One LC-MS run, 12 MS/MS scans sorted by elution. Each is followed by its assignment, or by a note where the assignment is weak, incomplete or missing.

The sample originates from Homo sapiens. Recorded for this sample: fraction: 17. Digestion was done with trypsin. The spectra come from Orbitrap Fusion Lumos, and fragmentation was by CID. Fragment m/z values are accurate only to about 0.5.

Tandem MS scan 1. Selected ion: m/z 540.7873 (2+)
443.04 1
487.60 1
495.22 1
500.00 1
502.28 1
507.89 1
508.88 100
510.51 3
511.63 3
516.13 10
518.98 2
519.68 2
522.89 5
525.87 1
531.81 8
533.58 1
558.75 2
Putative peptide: (+229.16)-NVGM(+15.99)GTTR
Assignment confidence: highly likely
Chemical formula: C40[13C]4H78N13[15N]O15S | Cleavages seen: 0 of 7 | Taxon: Homo sapiens
Assigned peaks:
531.81 → precursor-H2O++

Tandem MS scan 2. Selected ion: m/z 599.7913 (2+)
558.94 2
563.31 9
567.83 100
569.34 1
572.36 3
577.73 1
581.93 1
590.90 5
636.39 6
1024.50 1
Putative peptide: (+229.16)-SMDNM(+15.99)TVR
Assignment confidence: highly likely
Chemical formula: C44[13C]4H84N13[15N]O17S2 | Cleavages seen: 2 of 7 | Taxon: Homo sapiens
Assigned peaks:
563.31 → b3
590.90 → precursor-H2O++
636.39 → y5
1024.50 → b7

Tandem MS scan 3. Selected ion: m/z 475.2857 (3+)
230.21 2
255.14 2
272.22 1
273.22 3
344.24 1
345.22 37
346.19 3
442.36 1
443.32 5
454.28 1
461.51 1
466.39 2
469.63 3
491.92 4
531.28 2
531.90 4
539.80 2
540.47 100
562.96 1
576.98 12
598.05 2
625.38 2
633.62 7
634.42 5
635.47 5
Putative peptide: (+229.16)-DPPGQAK(+229.16)PR
Assignment confidence: almost certain
Chemical formula: C57[13C]8H108N16[15N]2O17 | Cleavages seen: 4 of 8 | Taxon: Homo sapiens
Assigned peaks:
345.22 → b1
443.32 → y6++
469.63 → precursor-H2O+++
491.92 → y7++
540.47 → y8++
576.98 → b7++

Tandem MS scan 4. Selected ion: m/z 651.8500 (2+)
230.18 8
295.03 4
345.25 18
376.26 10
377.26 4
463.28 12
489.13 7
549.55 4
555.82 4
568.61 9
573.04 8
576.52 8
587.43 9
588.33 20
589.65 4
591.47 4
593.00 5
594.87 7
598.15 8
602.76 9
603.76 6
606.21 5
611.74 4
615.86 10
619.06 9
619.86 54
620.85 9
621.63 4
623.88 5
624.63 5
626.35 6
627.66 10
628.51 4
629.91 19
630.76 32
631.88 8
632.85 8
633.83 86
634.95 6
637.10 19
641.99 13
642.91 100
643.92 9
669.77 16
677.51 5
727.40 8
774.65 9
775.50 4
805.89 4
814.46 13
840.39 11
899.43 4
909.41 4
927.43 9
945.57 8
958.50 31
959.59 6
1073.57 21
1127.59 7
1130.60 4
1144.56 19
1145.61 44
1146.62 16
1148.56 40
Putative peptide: (+229.16)-DGSSTYSK(+229.16)
Assignment confidence: almost certain
Chemical formula: C50[13C]8H93N11[15N]2O20 | Cleavages seen: 6 of 7 | Taxon: Homo sapiens
Assigned peaks:
345.25 → b1
376.26 → y1
377.26 → y1 M+1
463.28 → y2
489.13 → b3
626.35 → y3
642.91 → precursor-H2O++
727.40 → y4
814.46 → y5
840.39 → b6
899.43 → a7
909.41 → b7-H2O
927.43 → b7
958.50 → y7
959.59 → y7 M+1

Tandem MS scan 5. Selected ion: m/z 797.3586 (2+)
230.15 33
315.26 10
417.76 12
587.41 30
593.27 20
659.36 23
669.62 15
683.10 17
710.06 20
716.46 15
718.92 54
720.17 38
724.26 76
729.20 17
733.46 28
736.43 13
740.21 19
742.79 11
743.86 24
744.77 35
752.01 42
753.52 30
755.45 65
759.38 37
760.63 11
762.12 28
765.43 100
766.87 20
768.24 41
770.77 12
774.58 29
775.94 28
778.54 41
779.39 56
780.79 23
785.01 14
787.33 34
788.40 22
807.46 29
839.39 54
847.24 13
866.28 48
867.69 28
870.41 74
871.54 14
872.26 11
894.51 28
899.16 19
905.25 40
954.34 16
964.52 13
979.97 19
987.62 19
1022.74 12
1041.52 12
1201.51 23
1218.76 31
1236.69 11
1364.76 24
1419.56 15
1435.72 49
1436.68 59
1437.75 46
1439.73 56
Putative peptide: (+229.16)-YC(+57.02)SDDC(+57.02)GMK(+229.16)
Assignment confidence: highly likely
Chemical formula: C59[13C]8H106N14[15N]2O22S3 | Cleavages seen: 5 of 8 | Taxon: Homo sapiens
Assigned peaks:
724.26 → y4
755.45 → b4
839.39 → y5
870.41 → b5
871.54 → b5 M+1
954.34 → y6
1041.52 → y7
1201.51 → y8

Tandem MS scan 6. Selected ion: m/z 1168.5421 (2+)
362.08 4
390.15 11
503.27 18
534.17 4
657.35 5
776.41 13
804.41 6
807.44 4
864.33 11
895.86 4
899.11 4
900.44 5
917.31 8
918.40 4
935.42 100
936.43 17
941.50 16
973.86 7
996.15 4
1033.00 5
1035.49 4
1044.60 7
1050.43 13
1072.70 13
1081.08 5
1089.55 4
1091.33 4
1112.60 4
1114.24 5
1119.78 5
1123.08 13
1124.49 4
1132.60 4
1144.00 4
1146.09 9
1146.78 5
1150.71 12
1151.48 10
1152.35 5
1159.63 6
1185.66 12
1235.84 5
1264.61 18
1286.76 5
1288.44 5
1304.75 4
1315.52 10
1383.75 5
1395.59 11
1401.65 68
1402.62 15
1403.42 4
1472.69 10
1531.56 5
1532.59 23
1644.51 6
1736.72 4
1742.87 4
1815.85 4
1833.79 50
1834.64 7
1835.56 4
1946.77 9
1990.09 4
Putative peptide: (+229.16)-C(+57.02)LPGFHMLTDAGC(+57.02)TQDQR
Assignment confidence: almost certain
Chemical formula: C94[13C]4H155N28[15N]O31S3 | Cleavages seen: 13 of 17 | Taxon: Homo sapiens
Assigned peaks:
362.08 → a1
390.15 → b1
503.27 → b2
657.35 → b4
776.41 → a5
804.41 → b5
807.44 → y6
864.33 → y7
895.86 → b14++
917.31 → y16++ or y8-H2O
935.42 → y8
936.43 → y8 M+1
941.50 → b6
973.86 → y17++
1044.60 → a7
1050.43 → y9
1072.70 → b7 or b17-H2O++
1151.48 → y10
1152.35 → y10 M+1
1159.63 → precursor-H2O++
1185.66 → b8
1264.61 → y11
1286.76 → b9
1383.75 → b10-H2O
1395.59 → y12
1401.65 → b10
1402.62 → b10 M+1
1472.69 → b11
1532.59 → y13
1736.72 → y15
1815.85 → y16-H2O
1833.79 → y16
1834.64 → y16 M+1
1946.77 → y17

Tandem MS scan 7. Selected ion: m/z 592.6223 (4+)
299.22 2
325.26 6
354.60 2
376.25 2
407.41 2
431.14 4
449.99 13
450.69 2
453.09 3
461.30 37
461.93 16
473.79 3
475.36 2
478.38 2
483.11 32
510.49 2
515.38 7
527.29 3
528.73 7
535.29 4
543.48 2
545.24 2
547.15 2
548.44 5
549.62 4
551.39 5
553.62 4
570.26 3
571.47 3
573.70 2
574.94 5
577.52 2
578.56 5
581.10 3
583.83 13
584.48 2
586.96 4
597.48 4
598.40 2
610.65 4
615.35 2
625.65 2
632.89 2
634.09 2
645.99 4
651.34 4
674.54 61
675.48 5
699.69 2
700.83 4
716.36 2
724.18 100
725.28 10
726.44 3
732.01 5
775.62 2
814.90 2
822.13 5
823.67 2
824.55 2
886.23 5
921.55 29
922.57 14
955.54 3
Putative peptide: (+229.16)-FK(+229.16)PGAFIAGVPVQPVLIR
Assignment confidence: highly likely
Chemical formula: C109[13C]8H189N25[15N]2O24 | Cleavages seen: 6 of 17 | Taxon: Homo sapiens
Assigned peaks:
461.30 → y8++
574.94 → y11++
597.48 → y5
674.54 → b9++
724.18 → b10++
822.13 → b12++
824.55 → y7
886.23 → b13++
921.55 → y8
922.57 → y8 M+1

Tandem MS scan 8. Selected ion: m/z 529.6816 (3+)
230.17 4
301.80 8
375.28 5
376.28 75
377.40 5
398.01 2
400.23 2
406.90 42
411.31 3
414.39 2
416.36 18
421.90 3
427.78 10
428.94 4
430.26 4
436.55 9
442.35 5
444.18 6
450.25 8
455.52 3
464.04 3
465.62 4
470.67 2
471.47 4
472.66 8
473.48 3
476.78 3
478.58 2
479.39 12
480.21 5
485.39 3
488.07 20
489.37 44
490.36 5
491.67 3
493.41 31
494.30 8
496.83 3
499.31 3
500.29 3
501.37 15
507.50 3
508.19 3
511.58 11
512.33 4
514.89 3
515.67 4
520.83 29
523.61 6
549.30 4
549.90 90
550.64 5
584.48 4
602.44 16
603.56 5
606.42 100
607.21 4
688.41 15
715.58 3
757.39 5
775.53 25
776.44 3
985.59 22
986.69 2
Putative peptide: (+229.16)-MTLISPIILK(+229.16)
Assignment confidence: almost certain
Chemical formula: C69[13C]8H137N13[15N]2O17S | Cleavages seen: 6 of 9 | Taxon: Homo sapiens
Assigned peaks:
376.28 → y1
377.40 → y1 M+1
406.90 → y5++
427.78 → b6-H2O++
436.55 → b6++
489.37 → y2
490.36 → y2 M+1
493.41 → b7++
549.90 → b8++
584.48 → y3-H2O
602.44 → y3
603.56 → y3 M+1
606.42 → b9++
688.41 → b4
715.58 → y4
775.53 → b5
776.44 → b5 M+1
985.59 → b7
986.69 → b7 M+1

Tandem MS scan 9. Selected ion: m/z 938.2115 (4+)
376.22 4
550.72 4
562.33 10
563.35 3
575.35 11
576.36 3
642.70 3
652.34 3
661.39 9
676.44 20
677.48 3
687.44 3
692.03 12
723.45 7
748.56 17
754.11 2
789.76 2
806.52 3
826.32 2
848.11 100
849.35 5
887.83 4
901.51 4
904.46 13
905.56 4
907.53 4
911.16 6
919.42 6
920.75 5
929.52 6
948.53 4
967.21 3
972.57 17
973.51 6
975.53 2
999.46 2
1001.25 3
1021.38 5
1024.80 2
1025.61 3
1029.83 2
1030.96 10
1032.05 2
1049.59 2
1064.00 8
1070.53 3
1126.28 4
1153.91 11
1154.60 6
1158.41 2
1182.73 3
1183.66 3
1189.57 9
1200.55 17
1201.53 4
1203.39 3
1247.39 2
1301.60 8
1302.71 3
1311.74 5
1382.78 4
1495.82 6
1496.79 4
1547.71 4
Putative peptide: (+229.16)-YM(+15.99)NC(+57.02)GQTC(+57.02)IAPDYILC(+57.02)EASLQNQIVWK(+229.16)
Assignment confidence: about even
Assigned peaks:
376.22 → y1
562.33 → y2
563.35 → y2 M+1
661.39 → y3
999.46 → b6
1153.91 → y17++
1189.57 → y18++

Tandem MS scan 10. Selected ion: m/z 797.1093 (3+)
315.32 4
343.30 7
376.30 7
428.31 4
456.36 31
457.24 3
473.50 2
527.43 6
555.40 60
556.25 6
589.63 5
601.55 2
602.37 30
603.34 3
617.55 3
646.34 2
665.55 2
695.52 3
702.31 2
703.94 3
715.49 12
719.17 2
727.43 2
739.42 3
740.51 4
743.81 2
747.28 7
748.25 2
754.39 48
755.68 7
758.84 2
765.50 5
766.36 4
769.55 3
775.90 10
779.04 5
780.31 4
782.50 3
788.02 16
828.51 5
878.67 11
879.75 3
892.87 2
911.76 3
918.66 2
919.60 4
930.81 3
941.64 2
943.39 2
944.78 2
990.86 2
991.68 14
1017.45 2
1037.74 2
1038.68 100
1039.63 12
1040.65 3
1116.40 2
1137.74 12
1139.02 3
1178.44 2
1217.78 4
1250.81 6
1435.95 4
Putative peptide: (+229.16)-TAAFIWPMLIHIM(+15.99)DQK(+229.16)
Assignment confidence: about even
Assigned peaks:
376.30 → y1
602.37 → b4-H2O or y3-NH3
715.49 → b5-H2O
919.60 → b6

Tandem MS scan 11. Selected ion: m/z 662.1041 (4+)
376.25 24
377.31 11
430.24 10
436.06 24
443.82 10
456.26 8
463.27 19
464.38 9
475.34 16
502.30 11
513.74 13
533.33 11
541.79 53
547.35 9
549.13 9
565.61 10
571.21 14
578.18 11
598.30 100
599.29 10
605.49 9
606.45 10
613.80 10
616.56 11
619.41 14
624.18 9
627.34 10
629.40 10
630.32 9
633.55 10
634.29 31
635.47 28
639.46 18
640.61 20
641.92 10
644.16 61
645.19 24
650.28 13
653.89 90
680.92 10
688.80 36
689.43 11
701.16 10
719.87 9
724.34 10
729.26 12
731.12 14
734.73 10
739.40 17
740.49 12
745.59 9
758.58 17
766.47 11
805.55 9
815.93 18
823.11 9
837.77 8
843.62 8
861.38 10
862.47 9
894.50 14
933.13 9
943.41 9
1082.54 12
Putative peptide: (+229.16)-SLPIVFDEFVDMDFGTGAVK(+229.16)
Assignment confidence: highly likely
Chemical formula: C117[13C]8H191N23[15N]2O35S | Cleavages seen: 7 of 19 | Taxon: Homo sapiens
Assigned peaks:
376.25 → y1
430.24 → b2
475.34 → y2
688.80 → b10++
739.40 → b5
758.58 → y12++
823.11 → y13++

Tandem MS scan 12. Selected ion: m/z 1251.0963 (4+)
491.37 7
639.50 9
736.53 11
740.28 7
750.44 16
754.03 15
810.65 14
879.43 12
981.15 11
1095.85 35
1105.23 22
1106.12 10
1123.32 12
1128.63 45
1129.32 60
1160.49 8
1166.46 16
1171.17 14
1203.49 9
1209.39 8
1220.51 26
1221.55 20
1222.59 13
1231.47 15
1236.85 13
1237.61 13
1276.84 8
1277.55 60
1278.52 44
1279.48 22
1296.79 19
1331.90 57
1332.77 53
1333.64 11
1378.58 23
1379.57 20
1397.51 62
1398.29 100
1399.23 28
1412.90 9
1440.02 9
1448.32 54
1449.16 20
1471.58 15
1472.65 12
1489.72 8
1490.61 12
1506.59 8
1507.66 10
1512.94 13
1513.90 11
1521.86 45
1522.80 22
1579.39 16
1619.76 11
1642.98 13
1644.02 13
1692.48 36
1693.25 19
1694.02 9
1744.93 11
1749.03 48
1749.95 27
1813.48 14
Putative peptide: (+229.16)-MIC(+57.02)EYSEEVTPIAVEMTQHLAMTFNQVIQTGPDEEGSDDK(+229.16)
Assignment confidence: highly likely
Chemical formula: C208[13C]8H340N50[15N]2O75S4 | Cleavages seen: 13 of 39 | Taxon: Homo sapiens
Assigned peaks:
491.37 → y2
639.50 → y10++
736.53 → b10++
750.44 → y5
754.03 → y12++
810.65 → y13++
879.43 → y6
981.15 → y16++
1105.23 → y18++
1123.32 → y8
1203.49 → y9-NH3
1220.51 → y9
1221.55 → y9 M+1
1277.55 → y10
1278.52 → y10 M+1
1331.90 → b21++
1378.58 → y11
1379.57 → y11 M+1
1397.51 → b22++
1471.58 → b10
1472.65 → b10 M+1
1489.72 → y12-NH3
1506.59 → y12
1619.76 → y13